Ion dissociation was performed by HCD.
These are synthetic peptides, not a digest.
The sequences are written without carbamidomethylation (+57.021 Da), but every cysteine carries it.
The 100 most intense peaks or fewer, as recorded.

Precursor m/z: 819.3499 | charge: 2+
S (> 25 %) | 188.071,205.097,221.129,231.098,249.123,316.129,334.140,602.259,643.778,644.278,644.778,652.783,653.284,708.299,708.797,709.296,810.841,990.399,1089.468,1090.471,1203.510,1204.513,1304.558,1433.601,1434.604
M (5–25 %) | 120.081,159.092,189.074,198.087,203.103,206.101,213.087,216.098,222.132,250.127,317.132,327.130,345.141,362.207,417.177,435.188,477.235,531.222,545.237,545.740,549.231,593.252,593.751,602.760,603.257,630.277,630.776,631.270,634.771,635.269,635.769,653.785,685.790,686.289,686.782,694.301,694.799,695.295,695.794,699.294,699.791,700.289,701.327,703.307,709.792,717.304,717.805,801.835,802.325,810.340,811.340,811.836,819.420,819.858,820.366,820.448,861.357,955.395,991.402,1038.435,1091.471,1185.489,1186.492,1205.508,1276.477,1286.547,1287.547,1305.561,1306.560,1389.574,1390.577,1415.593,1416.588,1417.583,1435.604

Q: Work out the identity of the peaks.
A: y1+ at 205.097, y2+ at 334.140, y3+ at 435.188, y4+ at 549.231, y11+ at 1389.574, b2+ at 249.123, b3+ at 362.207, b4+ at 477.235, b6+ at 701.327, b7+ at 861.357, b8+ at 990.399, b9+ at 1089.468, b9++ at 545.237, b10+ at 1203.510, b10++ at 602.259, b11+ at 1304.558, b11++ at 652.783, b12+ at 1433.601, b12++ at 717.304, y2-H2O+ at 316.129, y3-H2O+ at 417.177, y4-H2O+ at 531.222, y11-H2O++ at 686.289, y11-NH3++ at 686.782, b10-H2O+ at 1185.489, b10-H2O++ at 593.252, b10-NH3++ at 593.751, b11-H2O+ at 1286.547, b11-H2O++ at 643.778, b12-H2O+ at 1415.593, b12-H2O++ at 708.299, b12-NH3++ at 708.797, a2+ at 221.129, precursor-H2O++ at 810.340, precursor-NH3++ at 810.841, internal NT-H2O at 198.087, internal TE-CO at 203.103, internal TE-H2O at 213.087, internal NT at 216.098, internal TE at 231.098, internal NTE-H2O at 327.130, internal NTE at 345.141, imm F at 120.081, imm W at 159.092, y1+ iso1 at 206.101, a2+ iso1 at 222.132, b2+ iso1 at 250.127, y2-H2O+ iso1 at 317.132, b9++ iso1 at 545.740, b10++ iso1 at 602.760, b10++ iso2 at 603.257, b11-H2O++ iso1 at 644.278, b11-H2O++ iso2 at 644.778, b11++ iso1 at 653.284, b11++ iso2 at 653.785, b12-NH3++ iso1 at 709.296, b12-NH3++ iso2 at 709.792, b12++ iso1 at 717.805, precursor-NH3++ iso1 at 811.340, precursor-NH3++ iso2 at 811.836, b8+ iso1 at 991.402, b9+ iso1 at 1090.471, b9+ iso2 at 1091.471, b10-H2O+ iso1 at 1186.492, b10+ iso1 at 1204.513, b10+ iso2 at 1205.508, b11-H2O+ iso1 at 1287.547, b11+ iso1 at 1305.561, b11+ iso2 at 1306.560, y11+ iso1 at 1390.577, b12-H2O+ iso1 at 1416.588, b12-H2O+ iso2 at 1417.583, b12+ iso1 at 1434.604, b12+ iso2 at 1435.604

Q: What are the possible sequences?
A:
  TFLDSHCEVNTEW 99%

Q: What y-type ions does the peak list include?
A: y1, y2, y3, y4 and y11.

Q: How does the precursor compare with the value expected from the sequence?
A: The deviation from the calculated m/z of 819.3487 is +1.5 ppm.

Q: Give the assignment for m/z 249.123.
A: m/z 249.123 = b2+; the first 2 residues (TF), charge 1+.

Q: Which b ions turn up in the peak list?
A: b2, b3, b4, b6, b7, b8, b9, b10, b11 and b12.